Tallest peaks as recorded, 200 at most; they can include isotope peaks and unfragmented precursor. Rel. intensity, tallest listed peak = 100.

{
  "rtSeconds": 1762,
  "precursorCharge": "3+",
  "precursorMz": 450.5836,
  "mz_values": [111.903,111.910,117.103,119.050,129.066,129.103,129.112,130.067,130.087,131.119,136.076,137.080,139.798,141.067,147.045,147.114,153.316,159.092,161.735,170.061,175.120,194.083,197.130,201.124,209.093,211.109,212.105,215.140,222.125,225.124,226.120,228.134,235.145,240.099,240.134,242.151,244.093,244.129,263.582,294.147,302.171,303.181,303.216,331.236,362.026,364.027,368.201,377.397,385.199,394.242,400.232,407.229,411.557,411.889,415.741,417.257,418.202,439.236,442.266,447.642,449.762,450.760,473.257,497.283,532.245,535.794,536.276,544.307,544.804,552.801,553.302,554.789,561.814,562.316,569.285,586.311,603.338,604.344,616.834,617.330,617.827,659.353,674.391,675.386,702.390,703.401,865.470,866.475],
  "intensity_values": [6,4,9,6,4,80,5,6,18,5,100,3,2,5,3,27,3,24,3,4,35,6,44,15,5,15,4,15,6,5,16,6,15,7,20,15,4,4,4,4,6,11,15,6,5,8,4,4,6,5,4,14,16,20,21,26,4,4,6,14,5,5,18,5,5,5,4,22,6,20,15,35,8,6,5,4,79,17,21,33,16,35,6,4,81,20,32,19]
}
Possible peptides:
1. VQEKYVWNKR, confident, 99%
Mods: none | Molecular formula: C62H96N18O16 | Monoisotopic mass: 1348.7252 Da | Precursor mass error: +2.8 ppm | From protein: Small ribosomal subunit protein mS29 (DAP3, P51398) | Protein positions: 204-213 | Order not shown by the fragments: V1-Q2, Y5-V6
Ion assignments: 136.076 imm. Y, 603.338 y4, 175.120 y1, 617.330 y9-NH3^2, 865.470 y6, 417.257 y3, 159.092 imm. W, 616.834 y9-H2O^2, 552.801 y8-H2O^2, 866.475 y6 isotope, 604.344 y4 isotope, 617.827 y9-NH3^2 isotope, 211.109 b2-NH3, 303.216 y2, 553.302 y8-H2O^2 isotope, 561.814 y8^2, 228.134 b2, 562.316 y8^2 isotope, 302.171 y4^2, 497.283 y7^2, 129.112 imm. R, 400.232 y3-NH3, 586.311 y4-NH3, 137.080 imm. Y isotope

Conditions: The biological source of the sample is Homo sapiens. Protease for the digest: trypsin. The data were collected using HCD fragmentation.